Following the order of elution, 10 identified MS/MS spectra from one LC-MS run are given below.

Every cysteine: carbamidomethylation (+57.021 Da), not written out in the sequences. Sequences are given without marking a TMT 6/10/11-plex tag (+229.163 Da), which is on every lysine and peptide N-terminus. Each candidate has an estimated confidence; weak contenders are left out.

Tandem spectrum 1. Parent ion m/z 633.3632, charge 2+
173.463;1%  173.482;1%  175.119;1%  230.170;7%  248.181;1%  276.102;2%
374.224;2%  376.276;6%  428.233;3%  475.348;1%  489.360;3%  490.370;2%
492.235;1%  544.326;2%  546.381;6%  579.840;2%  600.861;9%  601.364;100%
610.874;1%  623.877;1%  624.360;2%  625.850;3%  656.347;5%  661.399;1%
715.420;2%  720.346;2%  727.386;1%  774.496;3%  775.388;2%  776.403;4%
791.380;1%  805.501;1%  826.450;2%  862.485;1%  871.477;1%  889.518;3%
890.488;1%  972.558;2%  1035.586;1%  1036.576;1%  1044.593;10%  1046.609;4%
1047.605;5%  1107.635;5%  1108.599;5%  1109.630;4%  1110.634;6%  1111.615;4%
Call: M(ox)DLDAVK 0.90
Theoretical neutral mass: 1264.7103 Da
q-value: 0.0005
Ions assigned:
173.463;1%(?)  173.482;1%(?)  175.119;1%(?)  230.170;7%(whole tag)  248.181;1%(?)  276.102;2%(?)
374.224;2%(?)  376.276;6%(y1)  428.233;3%(b2-64)  475.348;1%(y2)  489.360;3%(?)  490.370;2%(?)
492.235;1%(b2)  544.326;2%(?)  546.381;6%(y3)  579.840;2%(?)  600.861;9%(?)  601.364;100%(p-64(2+))
610.874;1%(?)  623.877;1%(?)  624.360;2%(p-18(2+))  625.850;3%(?)  656.347;5%(b4-64)  661.399;1%(y4)
715.420;2%(?)  720.346;2%(b4)  727.386;1%(b5-64)  774.496;3%(y5)  775.388;2%(?)  776.403;4%(?)
791.380;1%(b5)  805.501;1%(?)  826.450;2%(b6-64)  862.485;1%(?)  871.477;1%(?)  889.518;3%(y6)
890.488;1%(?)  972.558;2%(?)  1035.586;1%(?)  1036.576;1%(?)  1044.593;10%(?)  1046.609;4%(?)
1047.605;5%(?)  1107.635;5%(?)  1108.599;5%(?)  1109.630;4%(?)  1110.634;6%(?)  1111.615;4%(?)

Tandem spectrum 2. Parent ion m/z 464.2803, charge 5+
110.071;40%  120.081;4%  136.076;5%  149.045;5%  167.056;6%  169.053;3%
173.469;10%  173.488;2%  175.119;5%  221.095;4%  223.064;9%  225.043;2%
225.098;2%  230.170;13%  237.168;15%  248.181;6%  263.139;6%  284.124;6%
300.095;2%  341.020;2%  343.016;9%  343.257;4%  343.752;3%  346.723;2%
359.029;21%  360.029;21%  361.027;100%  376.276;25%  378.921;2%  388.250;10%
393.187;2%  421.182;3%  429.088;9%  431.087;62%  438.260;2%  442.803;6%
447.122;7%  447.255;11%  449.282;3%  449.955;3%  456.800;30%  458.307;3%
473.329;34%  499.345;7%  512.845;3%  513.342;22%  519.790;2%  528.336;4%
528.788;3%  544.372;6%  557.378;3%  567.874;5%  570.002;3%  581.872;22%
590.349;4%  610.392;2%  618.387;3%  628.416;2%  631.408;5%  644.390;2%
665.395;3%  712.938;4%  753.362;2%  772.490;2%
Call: VKPEIHVYPADHPK 0.99
Theoretical neutral mass: 2316.3563 Da
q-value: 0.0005
Ions assigned:
110.071;40%(H immonium)  120.081;4%(?)  136.076;5%(Y immonium)  149.045;5%(?)  167.056;6%(?)  169.053;3%(?)
173.469;10%(?)  173.488;2%(?)  175.119;5%(?)  221.095;4%(?)  223.064;9%(?)  225.043;2%(?)
225.098;2%(?)  230.170;13%(whole tag)  237.168;15%(y2(2+))  248.181;6%(?)  263.139;6%(?)  284.124;6%(int. PAD)
300.095;2%(?)  341.020;2%(?)  343.016;9%(?)  343.257;4%(?)  343.752;3%(b2(2+))  346.723;2%(?)
359.029;21%(?)  360.029;21%(?)  361.027;100%(?)  376.276;25%(y1)  378.921;2%(?)  388.250;10%(b6(3+))
393.187;2%(?)  421.182;3%(int. PADH)  429.088;9%(?)  431.087;62%(?)  438.260;2%(?)  442.803;6%(?)
447.122;7%(?)  447.255;11%(y6(2+))  449.282;3%(?)  449.955;3%(?)  456.800;30%(b4(2+))  458.307;3%(?)
473.329;34%(y2)  499.345;7%(?)  512.845;3%(?)  513.342;22%(b5(2+))  519.790;2%(?)  528.336;4%(?)
528.788;3%(y7(2+))  544.372;6%(?)  557.378;3%(?)  567.874;5%(?)  570.002;3%(b11(3+))  581.872;22%(b6(2+))
590.349;4%(?)  610.392;2%(y3)  618.387;3%(?)  628.416;2%(?)  631.408;5%(b7(2+))  644.390;2%(?)
665.395;3%(?)  712.938;4%(b8(2+))  753.362;2%(?)  772.490;2%(?)

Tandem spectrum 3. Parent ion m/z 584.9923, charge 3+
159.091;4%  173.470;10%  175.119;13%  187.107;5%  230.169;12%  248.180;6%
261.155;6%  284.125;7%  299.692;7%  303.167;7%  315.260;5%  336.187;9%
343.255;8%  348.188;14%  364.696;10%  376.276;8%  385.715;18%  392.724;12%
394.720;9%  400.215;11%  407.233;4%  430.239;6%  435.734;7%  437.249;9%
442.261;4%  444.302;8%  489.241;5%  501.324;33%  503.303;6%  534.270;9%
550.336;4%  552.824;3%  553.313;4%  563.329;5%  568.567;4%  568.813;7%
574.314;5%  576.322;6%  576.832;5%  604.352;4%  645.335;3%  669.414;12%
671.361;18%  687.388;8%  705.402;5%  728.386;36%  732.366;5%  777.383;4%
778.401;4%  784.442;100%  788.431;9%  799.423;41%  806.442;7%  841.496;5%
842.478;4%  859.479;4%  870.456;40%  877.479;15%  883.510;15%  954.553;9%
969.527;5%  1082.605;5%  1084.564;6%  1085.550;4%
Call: LTGPADVAAGPHYVR 0.99
Theoretical neutral mass: 1751.9522 Da
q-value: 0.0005
Ions assigned:
159.091;4%(?)  173.470;10%(?)  175.119;13%(y1)  187.107;5%(?)  230.169;12%(whole tag)  248.180;6%(?)
261.155;6%(?)  284.125;7%(int. PAD)  299.692;7%(?)  303.167;7%(?)  315.260;5%(a1)  336.187;9%(y5(2+))
343.255;8%(b1)  348.188;14%(?)  364.696;10%(y6(2+))  376.276;8%(?)  385.715;18%(?)  392.724;12%(?)
394.720;9%(?)  400.215;11%(y7(2+))  407.233;4%(?)  430.239;6%(?)  435.734;7%(y8(2+))  437.249;9%(y3)
442.261;4%(?)  444.302;8%(b2)  489.241;5%(?)  501.324;33%(b3)  503.303;6%(?)  534.270;9%(y10-17(2+))
550.336;4%(?)  552.824;3%(?)  553.313;4%(?)  563.329;5%(?)  568.567;4%(?)  568.813;7%(?)
574.314;5%(y4)  576.322;6%(?)  576.832;5%(?)  604.352;4%(?)  645.335;3%(?)  669.414;12%(b5)
671.361;18%(y5)  687.388;8%(?)  705.402;5%(?)  728.386;36%(y6)  732.366;5%(?)  777.383;4%(?)
778.401;4%(?)  784.442;100%(b6)  788.431;9%(?)  799.423;41%(y7)  806.442;7%(?)  841.496;5%(?)
842.478;4%(?)  859.479;4%(?)  870.456;40%(y8)  877.479;15%(?)  883.510;15%(b7)  954.553;9%(b8)
969.527;5%(y9)  1082.605;5%(b10)  1084.564;6%(y10)  1085.550;4%(?)

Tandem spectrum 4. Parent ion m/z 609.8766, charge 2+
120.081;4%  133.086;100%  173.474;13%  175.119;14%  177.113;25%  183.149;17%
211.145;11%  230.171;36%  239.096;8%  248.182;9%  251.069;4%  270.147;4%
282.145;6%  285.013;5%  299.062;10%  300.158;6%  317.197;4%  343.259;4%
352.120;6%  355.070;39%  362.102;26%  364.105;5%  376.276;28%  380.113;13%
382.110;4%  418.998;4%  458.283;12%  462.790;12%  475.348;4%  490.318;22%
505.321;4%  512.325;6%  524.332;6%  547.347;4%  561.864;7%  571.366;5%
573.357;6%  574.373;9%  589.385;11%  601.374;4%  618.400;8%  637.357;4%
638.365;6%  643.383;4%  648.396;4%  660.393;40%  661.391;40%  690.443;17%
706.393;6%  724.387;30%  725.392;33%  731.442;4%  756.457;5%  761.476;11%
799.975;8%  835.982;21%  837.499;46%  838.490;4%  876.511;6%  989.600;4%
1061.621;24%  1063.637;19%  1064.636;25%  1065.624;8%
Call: LDLTGNK 0.90
Theoretical neutral mass: 1217.7385 Da
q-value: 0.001
Ions assigned:
120.081;4%(?)  133.086;100%(?)  173.474;13%(?)  175.119;14%(?)  177.113;25%(?)  183.149;17%(?)
211.145;11%(?)  230.171;36%(whole tag)  239.096;8%(?)  248.182;9%(?)  251.069;4%(?)  270.147;4%(?)
282.145;6%(?)  285.013;5%(?)  299.062;10%(?)  300.158;6%(?)  317.197;4%(?)  343.259;4%(b1)
352.120;6%(?)  355.070;39%(?)  362.102;26%(?)  364.105;5%(?)  376.276;28%(y1)  380.113;13%(?)
382.110;4%(?)  418.998;4%(?)  458.283;12%(b2)  462.790;12%(?)  475.348;4%(?)  490.318;22%(y2)
505.321;4%(?)  512.325;6%(?)  524.332;6%(?)  547.347;4%(y3)  561.864;7%(?)  571.366;5%(b3)
573.357;6%(?)  574.373;9%(?)  589.385;11%(?)  601.374;4%(p-17(2+))  618.400;8%(?)  637.357;4%(?)
638.365;6%(?)  643.383;4%(?)  648.396;4%(y4)  660.393;40%(?)  661.391;40%(?)  690.443;17%(?)
706.393;6%(?)  724.387;30%(?)  725.392;33%(?)  731.442;4%(?)  756.457;5%(?)  761.476;11%(y5)
799.975;8%(?)  835.982;21%(?)  837.499;46%(?)  838.490;4%(?)  876.511;6%(y6)  989.600;4%(?)
1061.621;24%(?)  1063.637;19%(?)  1064.636;25%(?)  1065.624;8%(?)

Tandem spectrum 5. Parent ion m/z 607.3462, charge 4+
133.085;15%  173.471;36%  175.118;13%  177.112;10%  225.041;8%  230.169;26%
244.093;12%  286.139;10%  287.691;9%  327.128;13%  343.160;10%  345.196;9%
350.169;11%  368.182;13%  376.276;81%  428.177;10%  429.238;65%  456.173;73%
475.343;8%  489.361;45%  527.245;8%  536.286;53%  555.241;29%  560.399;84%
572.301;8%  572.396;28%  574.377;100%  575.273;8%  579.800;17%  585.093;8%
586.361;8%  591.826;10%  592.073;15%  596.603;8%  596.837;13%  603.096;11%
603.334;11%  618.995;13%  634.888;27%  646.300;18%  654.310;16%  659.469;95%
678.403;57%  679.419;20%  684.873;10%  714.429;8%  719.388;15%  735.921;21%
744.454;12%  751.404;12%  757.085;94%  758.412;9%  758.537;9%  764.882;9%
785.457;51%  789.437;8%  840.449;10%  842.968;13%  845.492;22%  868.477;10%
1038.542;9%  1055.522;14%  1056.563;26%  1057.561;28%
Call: VRQEDVDSPLCAVRPVK 0.99
Theoretical neutral mass: 2425.3517 Da
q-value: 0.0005
Ions assigned:
133.085;15%(?)  173.471;36%(?)  175.118;13%(?)  177.112;10%(?)  225.041;8%(?)  230.169;26%(whole tag)
244.093;12%(?)  286.139;10%(?)  287.691;9%(?)  327.128;13%(?)  343.160;10%(?)  345.196;9%(?)
350.169;11%(?)  368.182;13%(?)  376.276;81%(y1)  428.177;10%(?)  429.238;65%(b5(2+))  456.173;73%(?)
475.343;8%(y2)  489.361;45%(?)  527.245;8%(?)  536.286;53%(b7(2+))  555.241;29%(?)  560.399;84%(?)
572.301;8%(?)  572.396;28%(y3)  574.377;100%(?)  575.273;8%(?)  579.800;17%(b8(2+))  585.093;8%(?)
586.361;8%(y8(2+))  591.826;10%(?)  592.073;15%(?)  596.603;8%(?)  596.837;13%(?)  603.096;11%(p-17(4+))
603.334;11%(?)  618.995;13%(b14(3+))  634.888;27%(y9(2+))  646.300;18%(?)  654.310;16%(?)  659.469;95%(?)
678.403;57%(y10(2+))  679.419;20%(?)  684.873;10%(b10(2+))  714.429;8%(?)  719.388;15%(?)  735.921;21%(y11(2+))
744.454;12%(?)  751.404;12%(?)  757.085;94%(?)  758.412;9%(?)  758.537;9%(?)  764.882;9%(b11(2+))
785.457;51%(y12(2+))  789.437;8%(?)  840.449;10%(b5-17)  842.968;13%(y13(2+))  845.492;22%(?)  868.477;10%(?)
1038.542;9%(?)  1055.522;14%(?)  1056.563;26%(?)  1057.561;28%(?)

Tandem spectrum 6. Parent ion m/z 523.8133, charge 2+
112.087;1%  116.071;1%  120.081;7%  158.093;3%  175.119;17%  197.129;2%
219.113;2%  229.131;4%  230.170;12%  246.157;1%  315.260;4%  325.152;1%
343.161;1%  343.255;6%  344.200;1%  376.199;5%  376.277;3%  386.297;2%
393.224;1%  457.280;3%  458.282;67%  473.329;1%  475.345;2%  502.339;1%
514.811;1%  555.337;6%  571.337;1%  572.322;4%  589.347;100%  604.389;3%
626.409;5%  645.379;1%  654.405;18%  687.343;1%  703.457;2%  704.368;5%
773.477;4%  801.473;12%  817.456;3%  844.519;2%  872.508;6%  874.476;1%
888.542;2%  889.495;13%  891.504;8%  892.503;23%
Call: IDPVFAR 0.99
Theoretical neutral mass: 1045.6123 Da
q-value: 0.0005
Ions assigned:
112.087;1%(R-17 immonium)  116.071;1%(?)  120.081;7%(F immonium)  158.093;3%(y1-17)  175.119;17%(y1)  197.129;2%(int. PV)
219.113;2%(int. FA)  229.131;4%(y2-17)  230.170;12%(whole tag)  246.157;1%(y2)  315.260;4%(a1)  325.152;1%(?)
343.161;1%(?)  343.255;6%(b1)  344.200;1%(int. PVF)  376.199;5%(y3-17)  376.277;3%(?)  386.297;2%(?)
393.224;1%(y3)  457.280;3%(?)  458.282;67%(b2)  473.329;1%(?)  475.345;2%(?)  502.339;1%(?)
514.811;1%(p-18(2+))  555.337;6%(b3)  571.337;1%(?)  572.322;4%(y5-17)  589.347;100%(y5)  604.389;3%(?)
626.409;5%(a4)  645.379;1%(?)  654.405;18%(b4)  687.343;1%(y6-17)  703.457;2%(?)  704.368;5%(y6)
773.477;4%(a5)  801.473;12%(b5)  817.456;3%(?)  844.519;2%(a6)  872.508;6%(b6)  874.476;1%(?)
888.542;2%(?)  889.495;13%(?)  891.504;8%(?)  892.503;23%(?)

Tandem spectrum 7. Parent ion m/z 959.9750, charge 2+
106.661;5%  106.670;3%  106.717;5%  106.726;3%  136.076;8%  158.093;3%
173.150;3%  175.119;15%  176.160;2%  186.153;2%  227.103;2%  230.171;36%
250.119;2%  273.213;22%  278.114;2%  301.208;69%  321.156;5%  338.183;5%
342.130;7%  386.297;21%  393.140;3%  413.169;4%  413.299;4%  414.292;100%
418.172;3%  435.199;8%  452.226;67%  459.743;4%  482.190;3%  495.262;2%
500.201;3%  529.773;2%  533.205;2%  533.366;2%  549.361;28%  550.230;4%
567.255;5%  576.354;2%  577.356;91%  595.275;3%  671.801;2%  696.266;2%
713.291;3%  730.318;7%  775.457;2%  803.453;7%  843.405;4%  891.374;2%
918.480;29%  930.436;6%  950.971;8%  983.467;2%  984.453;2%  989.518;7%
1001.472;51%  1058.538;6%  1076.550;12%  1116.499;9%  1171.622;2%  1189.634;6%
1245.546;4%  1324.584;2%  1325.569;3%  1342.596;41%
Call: ALYPEDASIYDNYR 0.99
Theoretical neutral mass: 1917.9311 Da
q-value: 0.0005
Ions assigned:
106.661;5%(?)  106.670;3%(?)  106.717;5%(?)  106.726;3%(?)  136.076;8%(Y immonium)  158.093;3%(y1-17)
173.150;3%(?)  175.119;15%(y1)  176.160;2%(?)  186.153;2%(?)  227.103;2%(int. PE)  230.171;36%(whole tag)
250.119;2%(int. NY-28)  273.213;22%(a1)  278.114;2%(int. NY)  301.208;69%(b1)  321.156;5%(y2-17)  338.183;5%(y2)
342.130;7%(int. PED)  386.297;21%(a2)  393.140;3%(int. YDN)  413.169;4%(int. PEDA)  413.299;4%(?)  414.292;100%(b2)
418.172;3%(?)  435.199;8%(y3-17)  452.226;67%(y3)  459.743;4%(?)  482.190;3%(?)  495.262;2%(?)
500.201;3%(int. PEDAS)  529.773;2%(?)  533.205;2%(?)  533.366;2%(?)  549.361;28%(a3)  550.230;4%(y4-17)
567.255;5%(y4)  576.354;2%(?)  577.356;91%(b3)  595.275;3%(?)  671.801;2%(y11(2+))  696.266;2%(?)
713.291;3%(y5-17)  730.318;7%(y5)  775.457;2%(a5)  803.453;7%(b5)  843.405;4%(y6)  891.374;2%(?)
918.480;29%(b6)  930.436;6%(y7)  950.971;8%(p-18(2+))  983.467;2%(y8-18)  984.453;2%(y8-17)  989.518;7%(b7)
1001.472;51%(y8)  1058.538;6%(b8-18)  1076.550;12%(b8)  1116.499;9%(y9)  1171.622;2%(b9-18)  1189.634;6%(b9)
1245.546;4%(y10)  1324.584;2%(y11-18)  1325.569;3%(y11-17)  1342.596;41%(y11)

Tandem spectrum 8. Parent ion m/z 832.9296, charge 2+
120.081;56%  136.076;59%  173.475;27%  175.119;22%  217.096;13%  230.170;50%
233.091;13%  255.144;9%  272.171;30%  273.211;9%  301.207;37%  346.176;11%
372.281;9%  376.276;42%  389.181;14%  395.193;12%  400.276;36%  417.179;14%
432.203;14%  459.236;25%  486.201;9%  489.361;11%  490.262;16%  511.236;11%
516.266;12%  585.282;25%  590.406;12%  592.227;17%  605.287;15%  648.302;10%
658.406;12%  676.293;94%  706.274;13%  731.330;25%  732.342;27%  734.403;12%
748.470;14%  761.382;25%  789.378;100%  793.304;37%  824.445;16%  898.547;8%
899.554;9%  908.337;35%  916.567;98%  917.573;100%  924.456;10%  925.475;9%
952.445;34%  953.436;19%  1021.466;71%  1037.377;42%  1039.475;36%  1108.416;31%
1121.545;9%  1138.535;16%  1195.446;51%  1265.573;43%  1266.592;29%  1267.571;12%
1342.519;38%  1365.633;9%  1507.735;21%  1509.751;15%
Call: AVPYWVDDESVR 0.90
Theoretical neutral mass: 1663.8409 Da
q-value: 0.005
Ions assigned:
120.081;56%(?)  136.076;59%(Y immonium)  173.475;27%(?)  175.119;22%(y1)  217.096;13%(?)  230.170;50%(whole tag)
233.091;13%(?)  255.144;9%(?)  272.171;30%(?)  273.211;9%(a1)  301.207;37%(b1)  346.176;11%(?)
372.281;9%(a2)  376.276;42%(?)  389.181;14%(?)  395.193;12%(?)  400.276;36%(b2)  417.179;14%(?)
432.203;14%(?)  459.236;25%(?)  486.201;9%(?)  489.361;11%(?)  490.262;16%(y4)  511.236;11%(?)
516.266;12%(?)  585.282;25%(?)  590.406;12%(?)  592.227;17%(?)  605.287;15%(y5)  648.302;10%(?)
658.406;12%(?)  676.293;94%(?)  706.274;13%(?)  731.330;25%(?)  732.342;27%(?)  734.403;12%(?)
748.470;14%(?)  761.382;25%(?)  789.378;100%(?)  793.304;37%(?)  824.445;16%(?)  898.547;8%(?)
899.554;9%(?)  908.337;35%(?)  916.567;98%(?)  917.573;100%(?)  924.456;10%(?)  925.475;9%(?)
952.445;34%(?)  953.436;19%(?)  1021.466;71%(?)  1037.377;42%(?)  1039.475;36%(?)  1108.416;31%(?)
1121.545;9%(?)  1138.535;16%(?)  1195.446;51%(?)  1265.573;43%(y10)  1266.592;29%(?)  1267.571;12%(?)
1342.519;38%(?)  1365.633;9%(?)  1507.735;21%(?)  1509.751;15%(?)

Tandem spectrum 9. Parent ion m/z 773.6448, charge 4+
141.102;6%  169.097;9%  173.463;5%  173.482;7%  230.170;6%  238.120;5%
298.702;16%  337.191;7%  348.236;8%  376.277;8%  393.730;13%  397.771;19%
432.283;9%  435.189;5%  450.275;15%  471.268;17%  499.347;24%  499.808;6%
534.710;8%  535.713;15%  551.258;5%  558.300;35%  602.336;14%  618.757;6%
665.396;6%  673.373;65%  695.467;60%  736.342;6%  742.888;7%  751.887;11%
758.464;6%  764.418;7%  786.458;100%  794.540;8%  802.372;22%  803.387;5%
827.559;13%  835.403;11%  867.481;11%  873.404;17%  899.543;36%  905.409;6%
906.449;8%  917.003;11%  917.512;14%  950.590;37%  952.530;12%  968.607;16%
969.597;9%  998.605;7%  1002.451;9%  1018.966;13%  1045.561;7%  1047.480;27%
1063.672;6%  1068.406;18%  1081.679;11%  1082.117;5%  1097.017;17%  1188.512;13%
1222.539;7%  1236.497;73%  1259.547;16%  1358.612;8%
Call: SDVAALIVGGGLAGGHEVAGEEAEDSPAAGR 0.99
Theoretical neutral mass: 3090.5421 Da
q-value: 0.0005
Ions assigned:
141.102;6%(int. PA-28)  169.097;9%(int. PA)  173.463;5%(?)  173.482;7%(?)  230.170;6%(whole tag)  238.120;5%(?)
298.702;16%(?)  337.191;7%(?)  348.236;8%(?)  376.277;8%(?)  393.730;13%(?)  397.771;19%(?)
432.283;9%(?)  435.189;5%(?)  450.275;15%(?)  471.268;17%(y5)  499.347;24%(?)  499.808;6%(?)
534.710;8%(?)  535.713;15%(?)  551.258;5%(?)  558.300;35%(y6)  602.336;14%(b4)  618.757;6%(?)
665.396;6%(?)  673.373;65%(b5)  695.467;60%(?)  736.342;6%(?)  742.888;7%(?)  751.887;11%(?)
758.464;6%(a6)  764.418;7%(?)  786.458;100%(b6)  794.540;8%(?)  802.372;22%(y8)  803.387;5%(?)
827.559;13%(?)  835.403;11%(?)  867.481;11%(b17(2+))  873.404;17%(y9)  899.543;36%(b7)  905.409;6%(y19(2+))
906.449;8%(?)  917.003;11%(b18(2+))  917.512;14%(b18(2+) isotope)  950.590;37%(?)  952.530;12%(b19(2+))  968.607;16%(?)
969.597;9%(?)  998.605;7%(b8)  1002.451;9%(y10)  1018.966;13%(y22(2+))  1045.561;7%(b21(2+))  1047.480;27%(y23(2+))
1063.672;6%(?)  1068.406;18%(?)  1081.679;11%(?)  1082.117;5%(?)  1097.017;17%(y24(2+))  1188.512;13%(y12)
1222.539;7%(?)  1236.497;73%(?)  1259.547;16%(y13)  1358.612;8%(y14)

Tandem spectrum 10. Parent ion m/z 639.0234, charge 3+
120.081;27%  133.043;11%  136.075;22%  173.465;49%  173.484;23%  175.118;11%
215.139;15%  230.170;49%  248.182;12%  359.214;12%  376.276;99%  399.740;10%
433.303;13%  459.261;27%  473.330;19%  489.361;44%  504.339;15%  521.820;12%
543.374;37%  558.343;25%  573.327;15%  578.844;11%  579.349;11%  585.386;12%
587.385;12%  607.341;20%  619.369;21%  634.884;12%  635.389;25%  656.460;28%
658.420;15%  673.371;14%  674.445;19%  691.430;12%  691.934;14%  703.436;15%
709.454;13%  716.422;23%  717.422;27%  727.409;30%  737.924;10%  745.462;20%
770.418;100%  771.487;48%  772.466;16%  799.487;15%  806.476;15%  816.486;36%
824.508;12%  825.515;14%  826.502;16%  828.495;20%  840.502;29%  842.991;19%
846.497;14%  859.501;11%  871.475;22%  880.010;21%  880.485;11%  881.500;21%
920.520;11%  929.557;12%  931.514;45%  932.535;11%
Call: SLILDCLTPDVAAAAR 0.99
Theoretical neutral mass: 1914.0447 Da
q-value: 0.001
Ions assigned:
120.081;27%(?)  133.043;11%(C(cam) immonium)  136.075;22%(?)  173.465;49%(?)  173.484;23%(?)  175.118;11%(y1)
215.139;15%(?)  230.170;49%(whole tag)  248.182;12%(?)  359.214;12%(?)  376.276;99%(?)  399.740;10%(?)
433.303;13%(?)  459.261;27%(y5)  473.330;19%(?)  489.361;44%(?)  504.339;15%(?)  521.820;12%(?)
543.374;37%(b3)  558.343;25%(y6)  573.327;15%(?)  578.844;11%(?)  579.349;11%(?)  585.386;12%(?)
587.385;12%(?)  607.341;20%(?)  619.369;21%(?)  634.884;12%(?)  635.389;25%(?)  656.460;28%(b4)
658.420;15%(?)  673.371;14%(y7)  674.445;19%(?)  691.430;12%(?)  691.934;14%(?)  703.436;15%(?)
709.454;13%(?)  716.422;23%(?)  717.422;27%(?)  727.409;30%(?)  737.924;10%(?)  745.462;20%(?)
770.418;100%(y8)  771.487;48%(b5)  772.466;16%(?)  799.487;15%(?)  806.476;15%(?)  816.486;36%(?)
824.508;12%(?)  825.515;14%(?)  826.502;16%(?)  828.495;20%(?)  840.502;29%(?)  842.991;19%(?)
846.497;14%(?)  859.501;11%(?)  871.475;22%(y9)  880.010;21%(?)  880.485;11%(?)  881.500;21%(?)
920.520;11%(?)  929.557;12%(?)  931.514;45%(b6)  932.535;11%(?)

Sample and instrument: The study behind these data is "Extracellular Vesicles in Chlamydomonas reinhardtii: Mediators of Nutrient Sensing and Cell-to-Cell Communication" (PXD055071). The sample material stems from Chlamydomonas reinhardtii. Recorded for this sample: material: extracellular vesicles from culture medium. The peptides come from proteins digested with trypsin. The peptide ions were fragmented by HCD; the mass spectrometer was Orbitrap Fusion.